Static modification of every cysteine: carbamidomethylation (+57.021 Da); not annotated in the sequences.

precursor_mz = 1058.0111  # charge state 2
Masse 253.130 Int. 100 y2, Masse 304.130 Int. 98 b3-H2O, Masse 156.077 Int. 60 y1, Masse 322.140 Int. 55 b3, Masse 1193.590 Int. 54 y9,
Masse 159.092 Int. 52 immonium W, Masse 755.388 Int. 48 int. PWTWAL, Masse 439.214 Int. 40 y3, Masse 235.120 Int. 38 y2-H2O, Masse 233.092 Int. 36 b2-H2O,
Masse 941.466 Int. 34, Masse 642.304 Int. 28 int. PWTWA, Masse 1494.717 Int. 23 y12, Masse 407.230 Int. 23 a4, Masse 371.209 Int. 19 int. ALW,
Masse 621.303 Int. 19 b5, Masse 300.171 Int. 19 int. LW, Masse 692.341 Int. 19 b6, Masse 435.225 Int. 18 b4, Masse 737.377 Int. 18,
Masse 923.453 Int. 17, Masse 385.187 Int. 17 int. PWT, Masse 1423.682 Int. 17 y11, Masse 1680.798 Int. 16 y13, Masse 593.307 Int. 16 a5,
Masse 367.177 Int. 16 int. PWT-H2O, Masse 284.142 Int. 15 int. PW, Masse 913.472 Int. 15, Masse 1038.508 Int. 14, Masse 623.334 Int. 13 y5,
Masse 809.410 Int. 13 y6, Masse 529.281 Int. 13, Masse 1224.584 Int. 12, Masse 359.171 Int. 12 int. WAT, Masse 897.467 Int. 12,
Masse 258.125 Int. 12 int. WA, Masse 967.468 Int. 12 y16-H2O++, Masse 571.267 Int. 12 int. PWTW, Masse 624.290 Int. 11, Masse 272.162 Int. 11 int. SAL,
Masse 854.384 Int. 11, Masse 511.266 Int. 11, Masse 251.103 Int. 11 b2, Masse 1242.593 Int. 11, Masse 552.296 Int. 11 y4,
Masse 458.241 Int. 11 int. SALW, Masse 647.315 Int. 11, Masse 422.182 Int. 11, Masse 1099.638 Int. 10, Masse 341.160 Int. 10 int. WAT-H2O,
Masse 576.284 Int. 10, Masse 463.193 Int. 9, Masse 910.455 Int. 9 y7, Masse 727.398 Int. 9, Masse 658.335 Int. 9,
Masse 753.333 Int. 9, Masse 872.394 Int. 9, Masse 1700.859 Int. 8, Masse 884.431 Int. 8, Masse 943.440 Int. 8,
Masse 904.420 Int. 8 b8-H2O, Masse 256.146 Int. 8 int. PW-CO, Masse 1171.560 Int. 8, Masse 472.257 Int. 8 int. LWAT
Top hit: YSALWATEPWTWALWPH - 0.99
PTMs: none | Formula: C106H135N23O24 | Calculated monoisotopic mass: 2114.0050 Da | Explained intensity: 77% | Backbone bonds with an ion: 13 of 16 | Protein: Multifunctional cyclase-dehydratase-3-O-methyl transferase TcmN (tcmN1, A0ABY3YTA2) | Protein positions: 102-118 | Precursor neutral mass: 2114.008 Da | Peptide ends: one end was not made by the enzyme

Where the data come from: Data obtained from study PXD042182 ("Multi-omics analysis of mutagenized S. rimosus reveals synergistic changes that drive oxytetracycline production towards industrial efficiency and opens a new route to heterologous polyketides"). Sample origin: Streptomyces rimosus subsp. rimosus. Peptides were produced with trypsin as the protease. Data acquired on Q Exactive HF. Note that fragments of known charge are reported as if singly charged.